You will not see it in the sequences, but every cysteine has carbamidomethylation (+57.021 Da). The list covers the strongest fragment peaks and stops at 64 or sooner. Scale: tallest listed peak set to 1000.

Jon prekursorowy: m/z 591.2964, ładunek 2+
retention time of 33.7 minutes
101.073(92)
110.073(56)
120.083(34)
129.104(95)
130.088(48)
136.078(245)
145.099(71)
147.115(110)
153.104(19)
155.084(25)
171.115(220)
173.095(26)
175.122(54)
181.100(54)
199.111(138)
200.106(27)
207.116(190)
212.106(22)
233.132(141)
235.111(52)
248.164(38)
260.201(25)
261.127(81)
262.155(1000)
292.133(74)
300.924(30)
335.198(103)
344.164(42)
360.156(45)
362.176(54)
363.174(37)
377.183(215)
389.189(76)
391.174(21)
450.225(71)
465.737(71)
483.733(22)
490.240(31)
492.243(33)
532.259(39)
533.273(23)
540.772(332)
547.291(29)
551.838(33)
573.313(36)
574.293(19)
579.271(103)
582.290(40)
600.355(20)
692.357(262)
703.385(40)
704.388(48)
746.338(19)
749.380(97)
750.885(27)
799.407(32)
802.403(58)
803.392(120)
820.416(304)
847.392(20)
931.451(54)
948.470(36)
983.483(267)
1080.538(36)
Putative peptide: TPYQLEDSTK - high
PTMs: none | Chemical formula: C51H80N12O20 | Explained intensity: 57% | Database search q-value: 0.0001 | Species: Brochothrix thermosphacta | Neutral mass: 1180.578 Da | Order not shown by the fragments: none
Peak annotations: 101.073 -> imm. Q; 129.104 -> y1-H2O; 130.088 -> y1-NH3; 136.078 -> imm. Y; 147.115 -> y1; 171.115 -> a2; 181.100 -> b2-H2O; 199.111 -> b2; 233.132 -> int(PY-CO); 248.164 -> y2; 261.127 -> int(PY); 292.133 -> int(YQ); 335.198 -> y3; 344.164 -> b3-H2O; 362.176 -> b3; 389.189 -> int(PYQ); 450.225 -> y4; 483.733 -> y8-NH3²⁺; 490.240 -> b4; 492.243 -> y8²⁺; 532.259 -> y9-NH3²⁺; 540.772 -> y9²⁺; 579.271 -> y5; 582.290 -> parent-H2O²⁺; 692.357 -> y6; 802.403 -> y7-H2O; 803.392 -> y7-NH3; 820.416 -> y7; 847.392 -> b7; 983.483 -> y8; 1080.538 -> y9

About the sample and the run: The sample: material: bacterial cells; medium: meat simulation medium; time: exponential growth phase. Protease: trypsin. Instrument = Q Exactive HF-X; fragmentation = HCD.